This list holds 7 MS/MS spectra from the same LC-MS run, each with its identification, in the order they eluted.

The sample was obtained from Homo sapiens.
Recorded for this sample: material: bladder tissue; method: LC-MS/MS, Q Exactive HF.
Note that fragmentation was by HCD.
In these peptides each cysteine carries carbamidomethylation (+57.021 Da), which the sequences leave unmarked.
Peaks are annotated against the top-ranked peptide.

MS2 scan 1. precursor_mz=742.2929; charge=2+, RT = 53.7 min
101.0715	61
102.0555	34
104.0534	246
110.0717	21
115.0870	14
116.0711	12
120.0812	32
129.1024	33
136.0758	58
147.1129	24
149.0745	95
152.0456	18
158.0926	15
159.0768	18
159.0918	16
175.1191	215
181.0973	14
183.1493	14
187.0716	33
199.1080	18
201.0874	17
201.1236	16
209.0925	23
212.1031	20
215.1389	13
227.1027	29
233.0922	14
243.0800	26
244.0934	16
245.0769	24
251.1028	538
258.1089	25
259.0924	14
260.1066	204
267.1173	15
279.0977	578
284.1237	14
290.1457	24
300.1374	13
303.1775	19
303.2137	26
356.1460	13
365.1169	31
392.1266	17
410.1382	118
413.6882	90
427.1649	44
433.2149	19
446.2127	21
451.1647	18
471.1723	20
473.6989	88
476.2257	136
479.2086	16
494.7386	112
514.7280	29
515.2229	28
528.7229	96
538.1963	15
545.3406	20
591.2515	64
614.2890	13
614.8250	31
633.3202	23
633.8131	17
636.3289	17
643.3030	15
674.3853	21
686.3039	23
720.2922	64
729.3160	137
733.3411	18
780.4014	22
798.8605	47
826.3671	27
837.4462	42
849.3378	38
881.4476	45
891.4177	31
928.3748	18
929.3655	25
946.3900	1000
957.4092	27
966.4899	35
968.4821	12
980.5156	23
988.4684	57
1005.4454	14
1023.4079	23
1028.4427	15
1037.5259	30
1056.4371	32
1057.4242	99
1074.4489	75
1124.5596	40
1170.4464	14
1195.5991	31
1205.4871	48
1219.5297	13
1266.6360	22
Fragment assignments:
- imm Q, 101.0715
- imm E, 102.0555
- imm M, 104.0534
- imm Y, 136.0758
- y1-NH3, 158.0926
- imm W, 159.0918
- y1, 175.1191
- internal PE-CO, 199.1080
- internal PE-H2O, 209.0925
- internal PE, 227.1027
- internal ED, 245.0769
- a2, 251.1028
- internal EE, 259.0924
- internal MQ, 260.1066
- b2, 279.0977
- y2, 290.1457
- internal PEE, 356.1460
- b3-H2O, 392.1266
- b3, 410.1382
- internal PEED, 471.1723
- y7^2+, 473.6989
- y3, 476.2257
- y8-H2O^2+, 528.7229
- b4, 538.1963
- y4, 591.2515
- y5, 720.2922
- y6, 849.3378
- y7-H2O, 928.3748
- y7-NH3, 929.3655
- y7, 946.3900
- y8-H2O, 1056.4371
- y8-NH3, 1057.4242
- y8, 1074.4489
- y9, 1205.4871
Proposed peptide: DYMQPEEDWDR [almost certain]
Explained intensity: 68%

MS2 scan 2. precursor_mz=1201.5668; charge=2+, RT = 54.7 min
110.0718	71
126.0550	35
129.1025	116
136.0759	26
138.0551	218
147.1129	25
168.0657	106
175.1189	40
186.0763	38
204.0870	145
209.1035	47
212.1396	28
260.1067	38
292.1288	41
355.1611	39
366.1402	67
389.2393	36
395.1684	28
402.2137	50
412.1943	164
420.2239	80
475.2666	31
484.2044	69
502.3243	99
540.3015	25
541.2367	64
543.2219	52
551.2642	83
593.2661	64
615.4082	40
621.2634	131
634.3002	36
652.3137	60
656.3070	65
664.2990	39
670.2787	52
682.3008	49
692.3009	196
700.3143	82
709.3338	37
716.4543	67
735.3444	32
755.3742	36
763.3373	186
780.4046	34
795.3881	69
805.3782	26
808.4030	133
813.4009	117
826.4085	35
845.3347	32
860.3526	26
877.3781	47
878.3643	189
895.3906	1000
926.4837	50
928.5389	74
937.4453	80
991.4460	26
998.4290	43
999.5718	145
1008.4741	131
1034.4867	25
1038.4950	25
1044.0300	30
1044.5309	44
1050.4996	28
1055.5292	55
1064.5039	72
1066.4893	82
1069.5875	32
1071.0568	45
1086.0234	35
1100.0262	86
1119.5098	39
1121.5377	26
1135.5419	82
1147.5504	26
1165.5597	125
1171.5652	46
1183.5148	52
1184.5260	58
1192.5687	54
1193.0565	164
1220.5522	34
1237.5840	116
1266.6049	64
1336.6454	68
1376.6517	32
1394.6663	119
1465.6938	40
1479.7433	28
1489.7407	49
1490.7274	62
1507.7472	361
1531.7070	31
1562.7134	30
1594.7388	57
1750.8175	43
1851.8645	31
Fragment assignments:
- imm H, 110.0718
- imm Y, 136.0759
- internal HA, 209.1035
- internal QM, 260.1067
- internal YQ, 292.1288
- internal PQE, 355.1611
- y4-NH3, 395.1684
- b3-H2O, 402.2137
- y4, 412.1943
- b3, 420.2239
- internal PQEE, 484.2044
- y5, 541.2367
- b4, 551.2642
- internal PQEEH, 621.2634
- b5-H2O, 634.3002
- b5, 652.3137
- y6, 670.2787
- b6-NH3, 692.3009
- b6, 709.3338
- a7, 780.4046
- b7, 808.4030
- y8-H2O, 877.3781
- y8-NH3, 878.3643
- y8, 895.3906
- b8, 937.4453
- y9-NH3, 991.4460
- y9, 1008.4741
- a9, 1038.4950
- b18^2+, 1064.5039
- b9, 1066.4893
- b19^2+, 1100.0262
- y10-NH3, 1119.5098
- b20^2+, 1135.5419
- b10-H2O, 1147.5504
- b10, 1165.5597
- precursor-H2O^2+, 1192.5687
- precursor-NH3^2+, 1193.0565
- y11-NH3, 1220.5522
- y11, 1237.5840
- b11, 1266.6049
- y12, 1336.6454
- b12-H2O, 1376.6517
- b12, 1394.6663
- y13, 1465.6938
- a13, 1479.7433
- b13-H2O, 1489.7407
- b13-NH3, 1490.7274
- b13, 1507.7472
- y14, 1594.7388
- y16, 1750.8175
- y17, 1851.8645
Proposed peptide: KYQMTGVEEVTQIPQEEHAAN [almost certain]
Explained intensity: 63%

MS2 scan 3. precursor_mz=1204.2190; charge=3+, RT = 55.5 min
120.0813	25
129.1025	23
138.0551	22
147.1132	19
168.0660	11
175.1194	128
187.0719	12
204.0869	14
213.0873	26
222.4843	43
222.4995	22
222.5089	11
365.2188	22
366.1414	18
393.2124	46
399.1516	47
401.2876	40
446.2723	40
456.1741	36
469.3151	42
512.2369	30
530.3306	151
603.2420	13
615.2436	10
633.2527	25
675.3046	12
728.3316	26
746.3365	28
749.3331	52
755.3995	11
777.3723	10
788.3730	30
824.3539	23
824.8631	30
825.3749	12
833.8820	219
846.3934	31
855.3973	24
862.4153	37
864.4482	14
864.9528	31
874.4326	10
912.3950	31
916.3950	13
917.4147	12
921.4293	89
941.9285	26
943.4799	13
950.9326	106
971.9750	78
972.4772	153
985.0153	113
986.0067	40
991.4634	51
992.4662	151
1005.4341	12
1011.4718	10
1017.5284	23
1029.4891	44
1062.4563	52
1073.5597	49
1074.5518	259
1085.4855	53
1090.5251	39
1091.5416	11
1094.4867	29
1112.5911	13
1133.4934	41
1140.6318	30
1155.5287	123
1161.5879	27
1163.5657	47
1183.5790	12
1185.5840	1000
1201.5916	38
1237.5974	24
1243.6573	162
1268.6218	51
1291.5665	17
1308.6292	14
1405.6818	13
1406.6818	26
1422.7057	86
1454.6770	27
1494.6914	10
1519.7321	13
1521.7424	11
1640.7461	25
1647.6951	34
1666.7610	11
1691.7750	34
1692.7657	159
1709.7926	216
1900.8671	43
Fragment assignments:
- imm F, 120.0813
- y1, 175.1194
- internal PDGE, 399.1516
- y4, 446.2723
- internal PDGEL, 512.2369
- internal PDGELY, 675.3046
- b12^2+, 728.3316
- y7, 777.3723
- y16-NH3^2+, 825.3749
- y16^2+, 833.8820
- y9, 921.4293
- y18-H2O^2+, 941.9285
- y18^2+, 950.9326
- y10, 992.4662
- y11, 1155.5287
- y12, 1268.6218
- y14, 1454.6770
- y16, 1666.7610
- b31-H2O^2+, 1709.7926
- y18, 1900.8671
Proposed peptide: (+42.01)-ESYKGHFGPIHCVRFSPDGELYASGSEDGTLR [highly likely]
Explained intensity: 27%

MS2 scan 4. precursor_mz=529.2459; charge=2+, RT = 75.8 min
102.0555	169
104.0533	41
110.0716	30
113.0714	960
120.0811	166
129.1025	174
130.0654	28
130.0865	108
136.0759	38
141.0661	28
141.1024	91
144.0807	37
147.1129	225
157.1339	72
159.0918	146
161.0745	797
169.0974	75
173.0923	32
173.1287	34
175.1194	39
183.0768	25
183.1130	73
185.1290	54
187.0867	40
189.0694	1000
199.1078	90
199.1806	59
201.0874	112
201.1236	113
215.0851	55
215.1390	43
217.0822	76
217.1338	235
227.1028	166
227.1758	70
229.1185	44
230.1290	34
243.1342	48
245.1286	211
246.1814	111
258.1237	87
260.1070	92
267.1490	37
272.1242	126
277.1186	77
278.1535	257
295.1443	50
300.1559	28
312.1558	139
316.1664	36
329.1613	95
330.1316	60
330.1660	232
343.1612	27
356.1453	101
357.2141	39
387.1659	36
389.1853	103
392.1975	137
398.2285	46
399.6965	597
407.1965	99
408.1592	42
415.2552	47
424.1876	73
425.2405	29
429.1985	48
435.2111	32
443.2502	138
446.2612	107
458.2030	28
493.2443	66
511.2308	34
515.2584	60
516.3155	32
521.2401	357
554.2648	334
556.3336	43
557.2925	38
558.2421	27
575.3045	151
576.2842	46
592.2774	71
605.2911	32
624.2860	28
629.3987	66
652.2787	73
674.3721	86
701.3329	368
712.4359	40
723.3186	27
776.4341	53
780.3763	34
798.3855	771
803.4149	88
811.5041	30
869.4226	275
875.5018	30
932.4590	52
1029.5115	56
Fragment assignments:
- imm E, 102.0555
- imm M, 104.0533
- imm F, 120.0811
- y1-H2O, 129.1025
- y1-NH3, 130.0865
- internal AP-CO, 141.1024
- y1, 147.1129
- a2, 161.0745
- internal AP, 169.0974
- b2, 189.0694
- internal PF-CO, 217.1338
- internal PF, 245.1286
- b3, 260.1070
- internal FF-CO, 267.1490
- internal FE, 277.1186
- y2, 278.1535
- internal FF, 295.1443
- internal APF, 316.1664
- y3-H2O, 389.1853
- internal PFF, 392.1975
- y6^2+, 399.6965
- y3, 407.1965
- internal FEM, 408.1592
- internal FFE, 424.1876
- y7^2+, 435.2111
- internal PFFE, 521.2401
- y4, 554.2648
- internal PFFEM, 652.2787
- y5, 701.3329
- y6-H2O, 780.3763
- y6, 798.3855
- y7, 869.4226
Proposed peptide: GMAPFFEMK [almost certain]
Explained intensity: 58%

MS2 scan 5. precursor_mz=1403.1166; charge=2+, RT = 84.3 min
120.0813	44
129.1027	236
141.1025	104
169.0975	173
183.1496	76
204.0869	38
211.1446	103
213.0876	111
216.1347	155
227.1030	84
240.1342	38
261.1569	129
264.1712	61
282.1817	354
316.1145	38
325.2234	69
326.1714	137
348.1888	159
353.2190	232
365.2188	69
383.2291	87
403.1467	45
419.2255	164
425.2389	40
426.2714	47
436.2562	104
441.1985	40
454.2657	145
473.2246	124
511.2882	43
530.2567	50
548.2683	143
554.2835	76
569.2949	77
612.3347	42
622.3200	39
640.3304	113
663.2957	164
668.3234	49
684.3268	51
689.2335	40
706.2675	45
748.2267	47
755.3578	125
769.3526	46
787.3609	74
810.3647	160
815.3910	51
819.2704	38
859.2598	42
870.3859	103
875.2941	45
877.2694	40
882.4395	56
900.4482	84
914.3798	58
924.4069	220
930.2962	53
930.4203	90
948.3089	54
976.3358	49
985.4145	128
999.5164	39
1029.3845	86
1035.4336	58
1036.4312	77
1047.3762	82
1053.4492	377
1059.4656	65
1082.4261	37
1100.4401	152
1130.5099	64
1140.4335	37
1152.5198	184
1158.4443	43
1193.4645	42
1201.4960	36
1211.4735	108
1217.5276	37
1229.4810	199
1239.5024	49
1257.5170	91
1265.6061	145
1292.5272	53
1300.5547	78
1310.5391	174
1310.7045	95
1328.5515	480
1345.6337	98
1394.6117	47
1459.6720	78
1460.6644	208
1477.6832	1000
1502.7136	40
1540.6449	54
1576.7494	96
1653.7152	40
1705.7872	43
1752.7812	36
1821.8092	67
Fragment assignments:
- imm F, 120.0813
- a2, 141.1025
- b2, 169.0975
- internal PL-CO, 183.1496
- internal PL, 211.1446
- internal PD, 213.0876
- internal SK, 216.1347
- y2, 261.1569
- b3-H2O, 264.1712
- b3, 282.1817
- internal DEA, 316.1145
- a4, 325.2234
- internal EVP, 326.1714
- y3, 348.1888
- b4, 353.2190
- internal PLAT, 383.2291
- internal TGED, 403.1467
- y4, 419.2255
- internal VPDL, 425.2389
- a5, 426.2714
- b5-H2O, 436.2562
- internal DEVP, 441.1985
- b5, 454.2657
- b6, 511.2882
- y5-H2O, 530.2567
- y5, 548.2683
- internal PDLVE, 554.2835
- internal PLATGE, 569.2949
- a7, 612.3347
- b7-H2O, 622.3200
- b7, 640.3304
- y6, 663.2957
- internal PDLVEN, 668.3234
- b8, 755.3578
- y7, 810.3647
- b9, 870.3859
- y8, 924.4069
- b10, 985.4145
- y9-H2O, 1035.4336
- y9-NH3, 1036.4312
- y9, 1053.4492
- b11-H2O, 1082.4261
- b11, 1100.4401
- y10, 1152.5198
- b12-H2O, 1211.4735
- b12, 1229.4810
- y11, 1265.6061
- a13, 1300.5547
- b13-H2O, 1310.5391
- b13, 1328.5515
- precursor-NH3^2+, 1394.6117
- y13-H2O, 1459.6720
- y13-NH3, 1460.6644
- y13, 1477.6832
- b15, 1540.6449
- y14, 1576.7494
- b16, 1653.7152
- y15, 1705.7872
- b17, 1752.7812
Proposed peptide: APLATGEDDDDEVPDLVENFDEASKN [almost certain]
Explained intensity: 75%

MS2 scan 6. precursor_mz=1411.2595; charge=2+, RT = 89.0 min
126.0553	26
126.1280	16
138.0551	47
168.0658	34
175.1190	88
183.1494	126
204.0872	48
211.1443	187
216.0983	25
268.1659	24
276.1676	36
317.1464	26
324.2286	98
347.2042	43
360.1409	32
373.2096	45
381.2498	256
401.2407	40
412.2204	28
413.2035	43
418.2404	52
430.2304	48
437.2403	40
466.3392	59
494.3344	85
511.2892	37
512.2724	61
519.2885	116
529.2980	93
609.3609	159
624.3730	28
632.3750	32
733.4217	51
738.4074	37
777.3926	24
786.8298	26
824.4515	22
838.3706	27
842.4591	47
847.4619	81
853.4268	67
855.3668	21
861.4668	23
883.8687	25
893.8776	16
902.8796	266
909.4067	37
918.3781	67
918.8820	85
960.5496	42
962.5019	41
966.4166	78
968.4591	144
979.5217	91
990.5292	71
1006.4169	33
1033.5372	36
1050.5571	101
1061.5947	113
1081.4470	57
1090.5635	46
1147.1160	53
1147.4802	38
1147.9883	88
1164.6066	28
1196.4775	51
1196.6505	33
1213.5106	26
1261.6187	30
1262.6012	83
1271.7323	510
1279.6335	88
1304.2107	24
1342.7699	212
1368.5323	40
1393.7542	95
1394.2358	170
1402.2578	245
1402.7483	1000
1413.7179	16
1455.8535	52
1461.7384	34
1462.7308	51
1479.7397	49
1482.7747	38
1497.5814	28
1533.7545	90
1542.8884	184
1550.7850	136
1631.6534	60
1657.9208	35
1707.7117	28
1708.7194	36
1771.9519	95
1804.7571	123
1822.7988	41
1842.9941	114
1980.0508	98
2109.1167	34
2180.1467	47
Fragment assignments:
- y1, 175.1190
- internal PI-CO, 183.1494
- internal PI, 211.1443
- b2, 216.0983
- y2, 276.1676
- b3, 317.1464
- y3, 347.2042
- internal STLV, 401.2407
- b4-H2O, 412.2204
- b4-NH3, 413.2035
- y4, 418.2404
- b4, 430.2304
- b5-H2O, 511.2892
- b5-NH3, 512.2724
- y5, 519.2885
- b5, 529.2980
- b6-H2O, 624.3730
- y6, 632.3750
- y7, 733.4217
- b8-H2O, 824.4515
- b8, 842.4591
- y8, 847.4619
- y9, 960.5496
- b9-NH3, 962.5019
- b9, 979.5217
- y19^2+, 990.5292
- b10-NH3, 1033.5372
- b10, 1050.5571
- y10, 1061.5947
- y21^2+, 1090.5635
- y22^2+, 1147.1160
- b11, 1164.6066
- y23^2+, 1196.6505
- b12-H2O, 1261.6187
- b12-NH3, 1262.6012
- y12, 1271.7323
- b12, 1279.6335
- y13, 1342.7699
- precursor-H2O^2+, 1402.2578
- precursor-NH3^2+, 1402.7483
- y14, 1455.8535
- b14-H2O, 1461.7384
- b14-NH3, 1462.7308
- b14, 1479.7397
- b15-NH3, 1533.7545
- y15, 1542.8884
- b15, 1550.7850
- y16, 1657.9208
- y17, 1771.9519
- y18, 1842.9941
- y19, 1980.0508
- y21, 2180.1467
Proposed peptide: QSTLVIAEHANDSLAPITLNTITAATR [almost certain]
Explained intensity: 64%

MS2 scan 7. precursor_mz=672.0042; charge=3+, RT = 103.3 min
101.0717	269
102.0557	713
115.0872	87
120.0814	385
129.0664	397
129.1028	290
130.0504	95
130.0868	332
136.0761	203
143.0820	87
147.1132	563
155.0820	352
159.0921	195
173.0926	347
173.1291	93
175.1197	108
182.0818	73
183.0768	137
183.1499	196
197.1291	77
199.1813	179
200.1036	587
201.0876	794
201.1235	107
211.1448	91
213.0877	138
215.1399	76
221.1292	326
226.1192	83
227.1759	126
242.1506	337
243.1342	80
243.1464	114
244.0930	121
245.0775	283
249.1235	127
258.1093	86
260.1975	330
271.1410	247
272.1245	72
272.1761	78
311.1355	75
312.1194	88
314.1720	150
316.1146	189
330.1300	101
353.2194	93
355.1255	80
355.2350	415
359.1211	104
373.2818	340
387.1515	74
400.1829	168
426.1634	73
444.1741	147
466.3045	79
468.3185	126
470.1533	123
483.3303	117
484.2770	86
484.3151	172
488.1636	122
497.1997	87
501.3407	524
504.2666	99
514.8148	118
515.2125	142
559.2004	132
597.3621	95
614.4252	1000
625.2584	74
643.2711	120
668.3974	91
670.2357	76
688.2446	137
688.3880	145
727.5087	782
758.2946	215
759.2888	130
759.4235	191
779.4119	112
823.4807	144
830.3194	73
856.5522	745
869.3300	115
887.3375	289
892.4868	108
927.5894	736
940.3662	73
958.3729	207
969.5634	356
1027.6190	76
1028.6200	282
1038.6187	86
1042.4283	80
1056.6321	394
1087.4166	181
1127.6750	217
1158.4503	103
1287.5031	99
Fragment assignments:
- a2, 101.0717
- imm E, 102.0557
- internal AA-CO, 115.0872
- b2, 129.0664
- y1-H2O, 129.1028
- y1-NH3, 130.0868
- internal AA, 143.0820
- y1, 147.1132
- internal AE-CO, 173.0926
- internal AE-H2O, 183.0768
- internal II-CO, 199.1813
- b3, 200.1036
- internal AE, 201.0876
- internal EI-CO, 215.1399
- internal II, 227.1759
- internal IQ, 242.1506
- internal EI, 243.1342
- a4, 243.1464
- internal DGA, 244.0930
- internal ED, 245.0775
- y2, 260.1975
- b4, 271.1410
- internal AAE, 272.1245
- internal EAE-H2O, 312.1194
- internal AEI, 314.1720
- internal AED, 316.1146
- internal EAE, 330.1300
- internal IIQ, 355.2350
- internal DGAD, 359.1211
- y3, 373.2818
- internal AAED, 387.1515
- b5, 400.1829
- internal IIQL, 468.3185
- y4-H2O, 483.3303
- internal EIIQ, 484.2770
- y4-NH3, 484.3151
- b6-H2O, 497.1997
- y4, 501.3407
- b6, 515.2125
- y5, 614.4252
- b8-H2O, 625.2584
- b8, 643.2711
- y6, 727.5087
- b9, 758.2946
- y7, 856.5522
- b10-H2O, 869.3300
- b10, 887.3375
- y8, 927.5894
- b11-H2O, 940.3662
- b11, 958.3729
- y9-H2O, 1038.6187
- y9, 1056.6321
- b12, 1087.4166
- y10, 1127.6750
- b13, 1158.4503
- b14, 1287.5031
Proposed peptide: GAAAEDGADEAEAEIIQLLK [almost certain]
Explained intensity: 71%